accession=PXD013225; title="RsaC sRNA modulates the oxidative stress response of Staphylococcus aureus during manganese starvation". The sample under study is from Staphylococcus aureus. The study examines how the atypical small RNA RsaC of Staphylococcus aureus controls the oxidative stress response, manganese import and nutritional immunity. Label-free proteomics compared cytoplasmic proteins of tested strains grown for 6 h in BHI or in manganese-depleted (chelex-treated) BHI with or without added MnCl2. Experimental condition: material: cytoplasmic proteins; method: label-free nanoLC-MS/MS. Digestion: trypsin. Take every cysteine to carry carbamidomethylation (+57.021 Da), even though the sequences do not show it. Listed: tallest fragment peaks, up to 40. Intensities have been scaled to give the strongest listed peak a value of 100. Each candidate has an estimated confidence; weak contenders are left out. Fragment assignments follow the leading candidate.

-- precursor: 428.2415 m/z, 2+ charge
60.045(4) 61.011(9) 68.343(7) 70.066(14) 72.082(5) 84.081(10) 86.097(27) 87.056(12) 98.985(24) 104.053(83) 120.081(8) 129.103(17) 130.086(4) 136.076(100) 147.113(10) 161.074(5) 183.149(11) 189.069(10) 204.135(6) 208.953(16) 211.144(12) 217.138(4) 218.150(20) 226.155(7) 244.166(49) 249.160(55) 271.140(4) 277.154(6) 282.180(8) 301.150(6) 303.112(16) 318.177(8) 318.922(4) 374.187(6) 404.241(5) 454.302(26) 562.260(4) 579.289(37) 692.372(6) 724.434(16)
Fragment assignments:
* 104.053 = imm(M)
* 244.166 = y(2)
* 86.097 = imm(L/I)
* 454.302 = y(4)
* 129.103 = y(1)-H2O
* 303.112 = b(3)
* 724.434 = y(7)
* 70.066 = imm(P)
* 87.056 = imm(N)
* 147.113 = y(1)
* 189.069 = b(2)
* 84.081 = imm(K-NH3)
* 226.155 = y(2)-H2O
* 161.074 = a(2)
* 72.082 = imm(V)
* 130.086 = y(1)-NH3
* 271.140 = GNV internal
Potential peptides:
#1 MGNVPLPK 0.99
PTMs: none; Chemical formula: C38H66N10O10S; Matched intensity: 46%; Bond coverage: 6 of 7; Observed mass: 854.468 Da